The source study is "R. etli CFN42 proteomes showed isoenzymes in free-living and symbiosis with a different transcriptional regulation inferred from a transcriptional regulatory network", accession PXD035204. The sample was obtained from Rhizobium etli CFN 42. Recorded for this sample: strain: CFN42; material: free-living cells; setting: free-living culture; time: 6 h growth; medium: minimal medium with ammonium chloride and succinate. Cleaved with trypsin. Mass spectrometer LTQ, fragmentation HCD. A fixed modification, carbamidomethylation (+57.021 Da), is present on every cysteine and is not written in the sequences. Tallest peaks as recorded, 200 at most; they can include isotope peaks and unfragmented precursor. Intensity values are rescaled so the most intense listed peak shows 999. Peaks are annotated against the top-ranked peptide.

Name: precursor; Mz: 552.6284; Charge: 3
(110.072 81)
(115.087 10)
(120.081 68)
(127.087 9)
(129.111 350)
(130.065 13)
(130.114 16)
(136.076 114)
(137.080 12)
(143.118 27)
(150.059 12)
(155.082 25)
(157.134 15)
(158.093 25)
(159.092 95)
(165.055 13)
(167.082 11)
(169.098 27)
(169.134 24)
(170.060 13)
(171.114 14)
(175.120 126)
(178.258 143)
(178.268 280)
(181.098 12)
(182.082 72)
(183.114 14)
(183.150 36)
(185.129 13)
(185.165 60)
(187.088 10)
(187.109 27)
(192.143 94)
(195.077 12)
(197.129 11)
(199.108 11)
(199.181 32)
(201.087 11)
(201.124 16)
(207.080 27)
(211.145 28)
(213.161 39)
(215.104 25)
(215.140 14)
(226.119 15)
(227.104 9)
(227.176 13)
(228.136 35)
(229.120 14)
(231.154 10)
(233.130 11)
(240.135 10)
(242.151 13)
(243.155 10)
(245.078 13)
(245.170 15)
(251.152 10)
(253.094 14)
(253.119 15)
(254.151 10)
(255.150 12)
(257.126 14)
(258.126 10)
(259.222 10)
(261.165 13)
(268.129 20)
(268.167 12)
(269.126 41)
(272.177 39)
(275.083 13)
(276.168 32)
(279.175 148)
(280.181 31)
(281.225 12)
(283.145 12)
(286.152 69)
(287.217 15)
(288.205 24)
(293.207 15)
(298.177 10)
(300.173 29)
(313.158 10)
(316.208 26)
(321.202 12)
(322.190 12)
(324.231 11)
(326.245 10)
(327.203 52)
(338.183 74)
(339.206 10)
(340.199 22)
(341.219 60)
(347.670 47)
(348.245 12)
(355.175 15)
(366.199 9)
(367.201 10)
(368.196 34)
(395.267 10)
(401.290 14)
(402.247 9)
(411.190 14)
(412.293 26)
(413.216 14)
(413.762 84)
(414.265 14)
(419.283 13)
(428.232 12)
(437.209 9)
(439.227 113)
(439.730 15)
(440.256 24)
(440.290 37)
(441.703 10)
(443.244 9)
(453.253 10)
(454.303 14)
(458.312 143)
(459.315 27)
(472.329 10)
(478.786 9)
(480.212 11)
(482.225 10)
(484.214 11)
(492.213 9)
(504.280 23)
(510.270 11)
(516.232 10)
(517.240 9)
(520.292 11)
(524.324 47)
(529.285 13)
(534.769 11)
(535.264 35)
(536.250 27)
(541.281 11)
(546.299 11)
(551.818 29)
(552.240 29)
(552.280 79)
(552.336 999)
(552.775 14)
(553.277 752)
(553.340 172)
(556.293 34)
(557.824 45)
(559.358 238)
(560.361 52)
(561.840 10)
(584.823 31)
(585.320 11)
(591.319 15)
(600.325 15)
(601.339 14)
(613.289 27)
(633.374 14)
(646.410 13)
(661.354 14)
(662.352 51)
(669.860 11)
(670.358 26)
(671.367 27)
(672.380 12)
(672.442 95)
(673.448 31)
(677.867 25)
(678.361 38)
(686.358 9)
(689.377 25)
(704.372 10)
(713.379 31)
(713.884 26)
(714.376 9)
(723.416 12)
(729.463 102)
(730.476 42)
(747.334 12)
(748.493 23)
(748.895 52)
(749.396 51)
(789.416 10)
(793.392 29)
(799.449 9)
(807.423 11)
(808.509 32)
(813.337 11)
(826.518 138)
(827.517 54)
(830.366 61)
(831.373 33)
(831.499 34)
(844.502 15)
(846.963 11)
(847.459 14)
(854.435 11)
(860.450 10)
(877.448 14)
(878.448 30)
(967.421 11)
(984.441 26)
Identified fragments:
* 158.093 = y1-NH3+
* 159.092 = W immonium
* 175.120 = y1+
* 268.167 = PGL internal
* 269.126 = NPG internal
* 272.177 = a2+
* 288.205 = y2+
* 300.173 = b2+
* 401.290 = y3+
* 413.762 = y8++
* 414.265 = y8++ isotope
* 428.232 = b3+
* 458.312 = y4+
* 459.315 = y4+ isotope
* 556.293 = b4+
* 559.358 = y5+
* 560.361 = y5+ isotope
* 669.860 = y12-H2O++
* 672.442 = y6+
* 673.448 = y6+ isotope
* 729.463 = y7+
* 808.509 = y8-H2O+
* 813.337 = b6-NH3+
* 826.518 = y8+
* 827.517 = y8+ isotope
* 830.366 = b6+
* 831.373 = b6+ isotope
* 967.421 = b8-NH3+
* 984.441 = b8+
Interpretation: WLQQCNPGLTGLIR - 0.99
Molecular formula: C73H118N22O20S | Calculated mass: 1654.8613 Da | Mass error: +1.2 ppm | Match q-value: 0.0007 | Organism: Rhizobium etli